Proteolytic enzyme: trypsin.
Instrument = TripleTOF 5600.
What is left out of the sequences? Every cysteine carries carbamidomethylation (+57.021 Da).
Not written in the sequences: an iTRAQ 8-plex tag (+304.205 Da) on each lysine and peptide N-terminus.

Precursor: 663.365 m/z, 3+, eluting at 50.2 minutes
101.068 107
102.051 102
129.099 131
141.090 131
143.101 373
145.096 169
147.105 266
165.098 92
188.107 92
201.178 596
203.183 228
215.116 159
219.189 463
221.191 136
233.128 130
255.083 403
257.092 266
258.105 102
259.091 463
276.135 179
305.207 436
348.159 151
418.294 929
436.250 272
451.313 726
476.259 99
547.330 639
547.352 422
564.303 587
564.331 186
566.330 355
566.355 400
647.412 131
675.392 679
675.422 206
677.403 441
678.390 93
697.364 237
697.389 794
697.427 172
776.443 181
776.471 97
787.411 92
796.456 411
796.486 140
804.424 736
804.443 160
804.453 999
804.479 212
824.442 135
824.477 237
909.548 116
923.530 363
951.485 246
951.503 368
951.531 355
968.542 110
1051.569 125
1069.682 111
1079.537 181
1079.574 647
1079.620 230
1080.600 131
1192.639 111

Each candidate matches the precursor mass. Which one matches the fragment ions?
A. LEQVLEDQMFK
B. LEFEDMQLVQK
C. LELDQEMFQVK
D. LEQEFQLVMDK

Chosen: D (LEQEFQLVMDK). b and y ions matched to peaks: 4 for A, 3 for B, 3 for C and 12 for D.

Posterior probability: 0.99
Ion assignments: [(418.294, "b1+"), (451.313, "y1+"), (547.330, "b2+"), (566.355, "y2+"), (647.412, "a3+"), (675.392, "b3+"), (697.389, "y3+"), (776.443, "a4+"), (787.411, "b4-NH3+"), (796.456, "y4+"), (804.443, "b4+"), (909.548, "y5+"), (951.503, "b5+"), (1051.569, "a6+"), (1079.574, "b6+"), (1192.639, "b7+")]